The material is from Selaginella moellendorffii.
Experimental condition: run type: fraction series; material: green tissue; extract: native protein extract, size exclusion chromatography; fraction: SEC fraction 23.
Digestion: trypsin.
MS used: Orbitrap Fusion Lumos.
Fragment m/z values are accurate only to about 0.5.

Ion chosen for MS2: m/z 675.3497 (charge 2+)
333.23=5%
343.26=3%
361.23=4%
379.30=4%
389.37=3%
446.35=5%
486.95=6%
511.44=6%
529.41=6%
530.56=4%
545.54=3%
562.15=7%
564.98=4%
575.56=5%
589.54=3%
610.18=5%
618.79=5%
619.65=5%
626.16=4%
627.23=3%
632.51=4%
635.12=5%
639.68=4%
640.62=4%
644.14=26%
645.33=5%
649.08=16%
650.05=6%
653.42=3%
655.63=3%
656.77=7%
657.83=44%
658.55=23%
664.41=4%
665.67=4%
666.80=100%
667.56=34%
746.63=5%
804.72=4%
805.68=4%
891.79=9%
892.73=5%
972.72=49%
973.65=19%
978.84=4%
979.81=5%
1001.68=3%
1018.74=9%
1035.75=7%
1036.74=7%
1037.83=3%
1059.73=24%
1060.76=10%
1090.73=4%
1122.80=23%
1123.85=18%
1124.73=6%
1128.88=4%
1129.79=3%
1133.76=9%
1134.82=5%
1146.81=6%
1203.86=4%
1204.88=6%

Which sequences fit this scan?
INSGSSQSSLELK
Estimated probability: 0.99

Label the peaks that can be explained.
- 666.80: precursor-H2O++
- 1122.80: y11
- 658.55: y6-H2O
- 1123.85: y11 M+1
- 1018.74: y10-NH3
- 891.79: y8
- 1035.75: y10
- 529.41: b6-NH3
- 892.73: y8 M+1
- 1203.86: b12
- 1090.73: b11
- 978.84: y9
- 804.72: y7
- 389.37: y3
- 589.54: y5

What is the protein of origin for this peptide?
Uncharacterized protein (SELMODRAFT_173372, D8RQE0), residues 52 to 64.

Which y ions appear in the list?
y3, y5, y7, y8, y9, y10 and y11.

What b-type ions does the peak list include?
b11 and b12.

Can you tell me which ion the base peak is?
mz=666.80; ion=precursor-H2O++; description=the whole peptide after loss of water